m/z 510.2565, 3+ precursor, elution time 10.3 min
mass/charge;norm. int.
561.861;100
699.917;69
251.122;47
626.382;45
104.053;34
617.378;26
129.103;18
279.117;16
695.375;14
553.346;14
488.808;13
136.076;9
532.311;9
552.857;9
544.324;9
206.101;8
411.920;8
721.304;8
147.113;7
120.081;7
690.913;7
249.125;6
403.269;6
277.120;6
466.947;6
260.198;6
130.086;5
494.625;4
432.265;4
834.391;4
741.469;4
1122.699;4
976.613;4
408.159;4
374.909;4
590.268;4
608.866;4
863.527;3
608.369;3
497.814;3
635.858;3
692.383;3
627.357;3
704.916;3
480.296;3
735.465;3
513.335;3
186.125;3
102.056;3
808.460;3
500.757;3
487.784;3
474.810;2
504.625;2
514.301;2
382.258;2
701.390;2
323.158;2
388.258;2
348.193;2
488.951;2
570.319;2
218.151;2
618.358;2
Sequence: M[+15.9949]QKGEMLYEGKAK
Confidence in the match: favoured, 70%
Competing matches: MQKGEM[+15.9949]LYEGKAK (outside chance, 25%)
The peaks do not settle the modification site.
What each peak is for the first candidate:
imm(E) 102.056
imm(M) 104.053
y1-H2O+ 129.103
y1-NH3+ 130.086
imm(Y) 136.076
y1+ 147.113
y2+ 218.151
y6++ 348.193
y4+ 403.269
y5-H2O+ 514.301
y5+ 532.311
b5+ 590.268
y6+ 695.375
b6+ 721.304
y7+ 808.460
b7+ 834.391

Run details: The sample derives from Desulfofundulus sp. TPOSR. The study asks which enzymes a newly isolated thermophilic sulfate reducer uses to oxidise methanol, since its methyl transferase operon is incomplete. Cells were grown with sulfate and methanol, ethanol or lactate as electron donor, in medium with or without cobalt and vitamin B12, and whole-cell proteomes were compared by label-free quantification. The sample: strain: TPOSR (DSM 110707); genome: GCF_011393055.1; material: cells; treatment: lactate (20 mM) as electron donor; time: mid-exponential phase. Protein digestion was performed with trypsin. Fragmentation by HCD; spectra measured on Orbitrap Exploris 480.